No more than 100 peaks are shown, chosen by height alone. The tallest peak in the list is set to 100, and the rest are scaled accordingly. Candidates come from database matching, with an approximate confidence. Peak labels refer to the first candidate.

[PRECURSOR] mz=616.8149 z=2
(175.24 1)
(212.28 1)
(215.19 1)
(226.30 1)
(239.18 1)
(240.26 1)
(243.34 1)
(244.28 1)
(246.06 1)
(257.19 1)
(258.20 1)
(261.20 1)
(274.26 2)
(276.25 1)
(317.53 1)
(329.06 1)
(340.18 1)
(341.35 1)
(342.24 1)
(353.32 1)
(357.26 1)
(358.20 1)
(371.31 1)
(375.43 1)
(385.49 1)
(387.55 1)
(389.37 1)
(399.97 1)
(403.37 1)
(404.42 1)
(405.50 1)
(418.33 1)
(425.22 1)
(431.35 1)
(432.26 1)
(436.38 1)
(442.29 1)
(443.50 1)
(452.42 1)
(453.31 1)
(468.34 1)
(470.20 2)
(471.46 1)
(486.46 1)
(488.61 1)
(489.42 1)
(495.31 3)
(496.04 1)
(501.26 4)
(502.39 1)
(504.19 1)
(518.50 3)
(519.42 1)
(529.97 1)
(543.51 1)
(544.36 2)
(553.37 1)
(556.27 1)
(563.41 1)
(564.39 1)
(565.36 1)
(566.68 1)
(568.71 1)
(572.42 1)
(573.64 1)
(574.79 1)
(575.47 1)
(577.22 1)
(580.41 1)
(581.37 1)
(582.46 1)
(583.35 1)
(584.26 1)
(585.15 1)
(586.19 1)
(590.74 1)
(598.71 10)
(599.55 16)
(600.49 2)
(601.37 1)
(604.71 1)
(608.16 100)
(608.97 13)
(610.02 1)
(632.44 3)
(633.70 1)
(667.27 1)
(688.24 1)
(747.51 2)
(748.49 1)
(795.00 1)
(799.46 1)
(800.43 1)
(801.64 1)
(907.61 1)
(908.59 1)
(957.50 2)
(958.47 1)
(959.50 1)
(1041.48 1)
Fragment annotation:
y6: 632.44
y7: 747.51
y9(2+): 495.31
parent-H2O(2+): 608.16
y7 isotope: 748.49
ID: QDNKDGTVTVR
Reliability: likely
Next best: nothing close

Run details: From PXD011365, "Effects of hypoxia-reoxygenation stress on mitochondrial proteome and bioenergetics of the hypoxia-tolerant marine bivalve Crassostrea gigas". Source organism: Magallana gigas. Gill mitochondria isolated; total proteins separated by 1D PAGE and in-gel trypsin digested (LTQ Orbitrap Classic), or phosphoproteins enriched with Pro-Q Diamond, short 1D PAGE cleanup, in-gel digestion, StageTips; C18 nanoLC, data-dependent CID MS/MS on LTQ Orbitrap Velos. Conditions of this sample: material: gill mitochondria. Proteolysis was carried out with trypsin. Fragment ions were generated by CID. Fragments were measured at unit resolution, so match them within 0.5 m/z.